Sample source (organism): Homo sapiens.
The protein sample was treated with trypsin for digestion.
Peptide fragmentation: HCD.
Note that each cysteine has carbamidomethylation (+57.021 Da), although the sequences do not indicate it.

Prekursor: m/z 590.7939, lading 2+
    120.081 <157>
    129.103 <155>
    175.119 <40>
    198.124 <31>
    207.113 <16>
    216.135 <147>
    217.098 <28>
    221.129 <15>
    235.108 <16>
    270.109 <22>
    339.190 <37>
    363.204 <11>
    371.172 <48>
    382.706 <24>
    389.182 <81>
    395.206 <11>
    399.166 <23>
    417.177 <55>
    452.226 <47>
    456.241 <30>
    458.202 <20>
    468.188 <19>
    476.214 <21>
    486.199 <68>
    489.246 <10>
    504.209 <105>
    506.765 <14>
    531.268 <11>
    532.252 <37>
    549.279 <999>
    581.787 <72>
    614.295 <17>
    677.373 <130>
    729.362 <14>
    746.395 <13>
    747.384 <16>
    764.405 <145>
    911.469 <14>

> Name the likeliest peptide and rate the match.
[Gln->pyro-Glu]-QGTFSKPGGYR - 0.99

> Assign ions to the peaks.
y1 175.119 | y3 395.206 | y4 452.226 | y5 549.279 | y6 677.373 | y6^2+ 339.190 | y7 764.405 | y7^2+ 382.706 | y8 911.469 | y8^2+ 456.241 | y9^2+ 506.765 | b3 270.109 | b4 417.177 | b5 504.209 | b7 729.362 | y5-NH3 532.252 | y7-H2O 746.395 | y7-NH3 747.384 | b4-H2O 399.166 | b5-H2O 486.199 | b6-H2O 614.295 | a4 389.182 | a5 476.214 | p-H2O^2+ 581.787 | internal-SK-H2O 198.124 | internal-FS-CO 207.113 | internal-SK 216.135 | internal-FS-H2O 217.098 | internal-FS 235.108 | internal-FSK 363.204 | immonium F 120.081